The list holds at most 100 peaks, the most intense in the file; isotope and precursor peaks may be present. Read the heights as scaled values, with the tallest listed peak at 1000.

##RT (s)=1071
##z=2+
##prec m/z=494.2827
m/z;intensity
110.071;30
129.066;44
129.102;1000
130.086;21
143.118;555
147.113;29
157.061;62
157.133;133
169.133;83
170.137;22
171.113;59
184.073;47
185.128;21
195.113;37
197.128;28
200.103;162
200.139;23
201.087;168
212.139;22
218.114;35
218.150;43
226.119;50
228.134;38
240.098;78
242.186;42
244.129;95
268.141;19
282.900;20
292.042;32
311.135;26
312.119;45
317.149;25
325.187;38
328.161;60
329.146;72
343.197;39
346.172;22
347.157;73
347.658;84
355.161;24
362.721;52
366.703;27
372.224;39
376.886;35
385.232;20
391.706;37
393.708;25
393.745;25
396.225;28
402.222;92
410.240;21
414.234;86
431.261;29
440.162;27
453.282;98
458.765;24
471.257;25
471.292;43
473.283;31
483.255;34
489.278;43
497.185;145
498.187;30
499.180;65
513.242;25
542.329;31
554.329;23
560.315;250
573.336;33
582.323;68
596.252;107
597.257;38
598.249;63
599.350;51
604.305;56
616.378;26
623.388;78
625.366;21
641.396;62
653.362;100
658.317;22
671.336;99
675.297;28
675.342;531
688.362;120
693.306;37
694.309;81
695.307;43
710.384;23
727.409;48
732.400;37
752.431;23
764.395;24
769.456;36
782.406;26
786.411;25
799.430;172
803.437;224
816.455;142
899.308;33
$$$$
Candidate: ALAASAASRVA (prob. 90%)
Share of listed intensity explained: 10%; Bonds covered: 4 of 10; Source protein: Solute carrier family 22 member 17 (SLC22A17, Q8WUG5); Location: 153-163; Organism: Homo sapiens; Measured neutral mass: 986.551 Da
Peak annotations:
y9 803.437
a2 157.133
y9++ 402.222
b5 414.234
y8 732.400
b5-H2O 396.225
y8++ 366.703
y9-NH3++ 393.708
y9-NH3 786.411
y10++ 458.765
b2 185.128
Likely interfering peptide: GLKDKVQQA, 2+, precursor 493.79. Ions: b2 171.113, y2 218.114, y3 346.172, b5 542.329, y5 573.336, b6 641.396, y6 688.362, b7 769.456, y7 816.455

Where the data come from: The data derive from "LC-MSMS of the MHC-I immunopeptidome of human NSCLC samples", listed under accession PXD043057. Species: Homo sapiens. Conditions of this sample: material: lung tumor tissue; clinical group: non-small cell lung carcinoma; extract: MHC class I immunoprecipitation (W6/32), eluted peptides. The peptides went into the measurement without being digested by a protease. Tandem mass spectra were obtained on orbitrap.